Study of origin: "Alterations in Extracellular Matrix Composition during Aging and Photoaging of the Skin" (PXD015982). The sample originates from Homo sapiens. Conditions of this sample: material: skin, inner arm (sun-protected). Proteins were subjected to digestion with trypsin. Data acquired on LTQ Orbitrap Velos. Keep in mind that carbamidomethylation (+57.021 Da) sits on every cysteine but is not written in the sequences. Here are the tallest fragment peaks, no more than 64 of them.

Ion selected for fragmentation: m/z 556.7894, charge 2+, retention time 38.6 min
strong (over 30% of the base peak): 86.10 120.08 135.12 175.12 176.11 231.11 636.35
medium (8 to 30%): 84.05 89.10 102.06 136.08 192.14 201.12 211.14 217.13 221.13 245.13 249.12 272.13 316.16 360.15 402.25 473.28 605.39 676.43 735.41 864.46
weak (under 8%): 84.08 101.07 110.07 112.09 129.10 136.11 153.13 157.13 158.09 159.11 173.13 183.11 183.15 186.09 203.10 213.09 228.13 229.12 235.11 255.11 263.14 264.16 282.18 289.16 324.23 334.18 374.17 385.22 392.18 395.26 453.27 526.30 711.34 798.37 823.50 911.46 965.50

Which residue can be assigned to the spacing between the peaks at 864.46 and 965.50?
Between the peaks lies a gap of 101.04, matching threonine (T), for which the residue mass is 101.05.

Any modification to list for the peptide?
No reportable modification.

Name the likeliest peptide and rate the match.
FTEVYAINR - 99%

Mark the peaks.
immonium E-H2O (84.05) | immonium L/I (86.10) | immonium E (102.06) | immonium R-NH3 (112.09) | immonium F (120.08) | immonium Y (136.08) | y1-NH3 (158.09) | y1 (175.12) | internal EV-CO (201.12) | a2 (221.13) | internal IN (228.13) | internal EV (229.12) | b2-H2O (231.11) | internal YA (235.11) | b2 (249.12) | internal VY (263.14) | y2-NH3 (272.13) | y2 (289.16) | internal VYA (334.18) | b3-H2O (360.15) | internal EVY-H2O (374.17) | y3-NH3 (385.22) | internal EVY (392.18) | y3 (402.25) | y4 (473.28) | y5 (636.35) | y6 (735.41) | y7 (864.46) | y8 (965.50)

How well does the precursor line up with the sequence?
Theoretical m/z = 556.7904, thus error = -1.8 ppm.